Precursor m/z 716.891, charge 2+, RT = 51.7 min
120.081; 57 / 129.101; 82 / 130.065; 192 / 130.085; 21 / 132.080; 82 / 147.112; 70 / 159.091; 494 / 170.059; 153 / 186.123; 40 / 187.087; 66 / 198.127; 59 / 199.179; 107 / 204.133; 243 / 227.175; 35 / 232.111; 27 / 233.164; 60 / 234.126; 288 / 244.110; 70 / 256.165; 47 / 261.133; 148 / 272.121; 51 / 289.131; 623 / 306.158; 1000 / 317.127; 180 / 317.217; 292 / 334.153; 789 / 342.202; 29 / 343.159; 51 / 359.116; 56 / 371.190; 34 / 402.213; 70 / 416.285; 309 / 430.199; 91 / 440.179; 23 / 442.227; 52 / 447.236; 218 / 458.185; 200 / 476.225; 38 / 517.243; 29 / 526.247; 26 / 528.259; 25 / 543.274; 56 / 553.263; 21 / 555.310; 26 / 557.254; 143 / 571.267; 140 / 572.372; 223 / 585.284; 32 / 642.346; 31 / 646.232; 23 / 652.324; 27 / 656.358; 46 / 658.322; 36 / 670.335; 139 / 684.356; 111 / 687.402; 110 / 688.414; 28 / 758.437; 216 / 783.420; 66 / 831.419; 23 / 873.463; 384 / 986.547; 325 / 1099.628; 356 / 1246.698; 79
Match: WFLIDADGVVLGK - secure, 99%
Chemical formula: C69H105N15O18; Bond coverage: 11 of 12; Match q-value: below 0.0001; Measured neutral mass: 1431.767 Da
Annotation:
120.081; 57 = Imm-F / 129.101; 82 = y1-H2O / 130.065; 192 = unknown / 130.085; 21 = y1-NH3 / 132.080; 82 = unknown / 147.112; 70 = y1 / 159.091; 494 = Imm-W / 170.059; 153 = unknown / 186.123; 40 = y2-H2O / 187.087; 66 = unknown / 198.127; 59 = unknown / 199.179; 107 = int(LI-CO) / 204.133; 243 = y2 / 227.175; 35 = int(LI) / 232.111; 27 = unknown / 233.164; 60 = unknown / 234.126; 288 = unknown / 244.110; 70 = unknown / 256.165; 47 = int(GVV) / 261.133; 148 = unknown / 272.121; 51 = int(DGV) / 289.131; 623 = unknown / 306.158; 1000 = a2 / 317.127; 180 = unknown / 317.217; 292 = y3 / 334.153; 789 = b2 / 342.202; 29 = int(LID) / 343.159; 51 = int(ADGV) / 359.116; 56 = int(DADG) / 371.190; 34 = int(DGVV) / 402.213; 70 = unknown / 416.285; 309 = y4 / 430.199; 91 = unknown / 440.179; 23 = unknown / 442.227; 52 = unknown / 447.236; 218 = b3 / 458.185; 200 = unknown / 476.225; 38 = unknown / 517.243; 29 = unknown / 526.247; 26 = unknown / 528.259; 25 = unknown / 543.274; 56 = unknown / 553.263; 21 = unknown / 555.310; 26 = unknown / 557.254; 143 = unknown / 571.267; 140 = unknown / 572.372; 223 = y6 / 585.284; 32 = unknown / 642.346; 31 = unknown / 646.232; 23 = unknown / 652.324; 27 = unknown / 656.358; 46 = unknown / 658.322; 36 = unknown / 670.335; 139 = unknown / 684.356; 111 = unknown / 687.402; 110 = y7 / 688.414; 28 = unknown / 758.437; 216 = y8 / 783.420; 66 = unknown / 831.419; 23 = unknown / 873.463; 384 = y9 / 986.547; 325 = y10 / 1099.628; 356 = y11 / 1246.698; 79 = y12

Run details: Peptides were generated by digestion with trypsin. Instrument: Orbitrap Exploris 480 (fragmentation by HCD).